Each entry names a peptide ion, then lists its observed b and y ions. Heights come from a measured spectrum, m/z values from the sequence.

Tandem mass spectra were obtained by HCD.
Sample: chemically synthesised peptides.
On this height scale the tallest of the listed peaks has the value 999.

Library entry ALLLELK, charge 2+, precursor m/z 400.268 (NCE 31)
147.113 <260> <y1>
185.128 <500> <b2>
260.197 <699> <y2>
298.213 <50> <b3>
308.207 <20> <y5(2+)>
389.239 <260> <y3>
502.324 <569> <y4>
615.408 <999> <y5>
728.492 <100> <y6>

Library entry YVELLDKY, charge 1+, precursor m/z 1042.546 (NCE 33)
263.139 <500> <b2>
310.176 <210> <y2>
392.182 <999> <b3>
425.203 <160> <y3>
505.266 <380> <b4>
538.287 <140> <y4>
618.350 <100> <b5>
651.371 <120> <y5>
733.377 <50> <b6>
780.414 <80> <y6>
861.472 <70> <b7>
879.482 <80> <y7>

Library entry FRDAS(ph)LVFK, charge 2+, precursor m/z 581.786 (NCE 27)
147.113 <579> <y1>
294.181 <999> <y2>
304.177 <70> <b2>
393.250 <130> <y3>
419.204 <80> <b3>
490.241 <30> <b4>
506.334 <130> <y4>
508.252 <20> <y8(2+)>
673.332 <100> <y5>
770.323 <30> <b6>
859.396 <30> <y7>
869.392 <400> <b7>
1016.460 <200> <b8>